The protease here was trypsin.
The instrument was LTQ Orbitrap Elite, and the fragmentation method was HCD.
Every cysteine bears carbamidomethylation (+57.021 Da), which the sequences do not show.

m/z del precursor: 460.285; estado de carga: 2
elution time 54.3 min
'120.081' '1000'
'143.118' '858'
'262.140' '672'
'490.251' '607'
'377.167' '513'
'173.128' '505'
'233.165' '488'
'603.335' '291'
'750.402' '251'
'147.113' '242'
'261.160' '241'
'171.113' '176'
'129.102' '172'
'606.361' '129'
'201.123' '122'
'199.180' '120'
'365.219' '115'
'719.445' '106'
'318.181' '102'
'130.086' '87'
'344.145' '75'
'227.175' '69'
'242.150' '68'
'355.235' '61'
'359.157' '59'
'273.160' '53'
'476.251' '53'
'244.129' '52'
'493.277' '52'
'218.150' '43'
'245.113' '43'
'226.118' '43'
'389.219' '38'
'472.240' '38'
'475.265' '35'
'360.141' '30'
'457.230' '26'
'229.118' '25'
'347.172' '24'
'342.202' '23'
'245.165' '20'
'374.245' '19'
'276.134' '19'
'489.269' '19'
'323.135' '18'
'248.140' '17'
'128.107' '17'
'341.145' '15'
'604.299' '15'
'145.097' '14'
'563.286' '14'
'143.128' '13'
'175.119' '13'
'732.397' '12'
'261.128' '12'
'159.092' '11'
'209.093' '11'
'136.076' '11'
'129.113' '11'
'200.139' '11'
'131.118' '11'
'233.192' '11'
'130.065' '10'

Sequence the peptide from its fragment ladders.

The precursor ion (m/z 460.285, charge 2+) has a neutral mass of 918.555 Da.

y series, C-terminal residue first, counted from water plus a proton (19.018):
y1 147.113: +128.095 = K
y2 218.150: +71.037 = A
y3 365.219: +147.069 = F
y4 493.277: +128.058 = Q
y5 606.361: +113.084 = L/I
y6 719.445: +113.084 = L/I
Spacing between the final y ion and MH+: 200.12 = possibly L/I + S, or T + V (order not shown)

Combined: [gap 200.12]LLQFAK. These steps give only the mass of each gap. L = Leu or Ile.

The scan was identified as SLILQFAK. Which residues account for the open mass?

200.12 Da is SL, whose residues add up to 200.116.
The whole peptide comes to 918.554 Da, against 918.555 measured.

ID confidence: firm, 99%
Fragment ions: 120.081 [F immonium], 129.102 [y1-H2O], 130.086 [y1-NH3], 147.113 [y1], 173.128 [a2], 200.139 [y2-H2O], 201.123 [b2], 218.150 [y2], 347.172 [int. QFA], 355.235 [int. ILQ], 365.219 [y3], 389.219 [int. LQF], 475.265 [y4-H2O], 476.251 [y4-NH3], 493.277 [y4], 606.361 [y5], 719.445 [y6]
Likely interfering peptide: GLFIIDDK (2+), giving 171.113 [b2], 262.140 [y2], 318.181 [b3], 377.167 [y3], 490.251 [y4], 603.335 [y5], 750.402 [y6]